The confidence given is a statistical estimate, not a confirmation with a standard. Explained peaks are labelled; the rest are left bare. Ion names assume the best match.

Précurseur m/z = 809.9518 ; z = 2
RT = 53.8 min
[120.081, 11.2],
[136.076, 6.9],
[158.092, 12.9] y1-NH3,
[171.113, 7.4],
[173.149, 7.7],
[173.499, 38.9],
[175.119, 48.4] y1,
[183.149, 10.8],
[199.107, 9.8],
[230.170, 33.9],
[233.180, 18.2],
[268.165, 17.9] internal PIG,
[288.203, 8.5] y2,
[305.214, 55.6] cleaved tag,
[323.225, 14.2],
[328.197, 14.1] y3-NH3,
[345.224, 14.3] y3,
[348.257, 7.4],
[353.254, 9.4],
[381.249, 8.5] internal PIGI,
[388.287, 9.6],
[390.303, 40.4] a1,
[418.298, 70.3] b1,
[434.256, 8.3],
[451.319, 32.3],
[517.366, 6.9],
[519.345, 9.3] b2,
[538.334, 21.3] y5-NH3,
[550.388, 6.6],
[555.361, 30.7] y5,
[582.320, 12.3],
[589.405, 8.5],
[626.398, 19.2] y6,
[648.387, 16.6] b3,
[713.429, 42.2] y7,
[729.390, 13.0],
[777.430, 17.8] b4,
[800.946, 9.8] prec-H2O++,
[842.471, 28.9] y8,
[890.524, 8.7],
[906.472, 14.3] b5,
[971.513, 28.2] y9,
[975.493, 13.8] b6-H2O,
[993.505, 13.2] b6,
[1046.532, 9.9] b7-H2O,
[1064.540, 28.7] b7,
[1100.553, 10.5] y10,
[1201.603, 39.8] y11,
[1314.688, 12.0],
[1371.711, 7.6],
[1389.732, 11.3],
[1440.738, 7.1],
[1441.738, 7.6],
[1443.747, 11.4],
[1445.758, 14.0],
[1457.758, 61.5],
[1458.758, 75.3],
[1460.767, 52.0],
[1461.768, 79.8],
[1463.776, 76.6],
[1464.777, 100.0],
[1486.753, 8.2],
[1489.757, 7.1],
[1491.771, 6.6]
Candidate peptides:
#1 [+304.2071]-LTEEESAPIGIR, probability 99%
Calculated mass: 1617.8898 Da | Bond coverage: 10 of 11 | Source protein: Immunoglobulin superfamily member 3 (Igsf3, A0A8I6AJX2) | Organism: Rattus norvegicus | Measured neutral mass: 1617.889 Da

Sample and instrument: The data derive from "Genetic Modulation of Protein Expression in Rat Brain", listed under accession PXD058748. The sample was prepared from Rattus norvegicus. Digest: trypsin. Recorded with HCD fragmentation (instrument: Orbitrap Fusion).